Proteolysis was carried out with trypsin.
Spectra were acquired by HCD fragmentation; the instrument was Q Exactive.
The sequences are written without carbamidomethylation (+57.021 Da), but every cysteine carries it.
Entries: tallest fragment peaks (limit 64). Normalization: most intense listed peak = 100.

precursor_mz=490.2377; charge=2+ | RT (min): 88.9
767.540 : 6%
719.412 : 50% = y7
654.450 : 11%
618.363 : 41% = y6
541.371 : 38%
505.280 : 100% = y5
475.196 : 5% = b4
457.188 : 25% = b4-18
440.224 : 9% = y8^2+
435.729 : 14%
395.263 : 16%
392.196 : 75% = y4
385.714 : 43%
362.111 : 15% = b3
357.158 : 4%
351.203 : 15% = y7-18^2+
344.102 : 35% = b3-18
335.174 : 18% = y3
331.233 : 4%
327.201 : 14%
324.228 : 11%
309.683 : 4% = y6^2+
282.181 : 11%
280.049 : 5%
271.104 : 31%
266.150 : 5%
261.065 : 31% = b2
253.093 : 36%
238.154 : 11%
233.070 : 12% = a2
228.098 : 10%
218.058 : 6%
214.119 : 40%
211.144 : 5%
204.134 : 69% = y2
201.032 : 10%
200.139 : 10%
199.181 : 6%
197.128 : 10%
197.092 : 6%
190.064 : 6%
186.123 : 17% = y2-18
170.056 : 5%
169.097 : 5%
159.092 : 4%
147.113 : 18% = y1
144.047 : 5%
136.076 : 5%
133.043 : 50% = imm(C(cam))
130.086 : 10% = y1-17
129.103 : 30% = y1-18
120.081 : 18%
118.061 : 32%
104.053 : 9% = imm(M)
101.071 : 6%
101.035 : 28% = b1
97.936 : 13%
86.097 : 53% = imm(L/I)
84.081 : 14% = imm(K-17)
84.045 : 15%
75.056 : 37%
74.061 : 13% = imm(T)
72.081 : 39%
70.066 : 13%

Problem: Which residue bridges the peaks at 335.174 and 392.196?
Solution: The residue mass of glycine (G) is 57.021, which matches the gap of 57.022.

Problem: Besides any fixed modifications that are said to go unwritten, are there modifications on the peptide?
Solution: Yes, the peptide bears carbamylation on the N-terminus.

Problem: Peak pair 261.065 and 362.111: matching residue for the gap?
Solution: Taking the difference yields 101.046, in agreement with threonine (T), residue mass 101.048.

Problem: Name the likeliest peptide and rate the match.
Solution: [Carbamyl]-GCTILGMGK [0.90]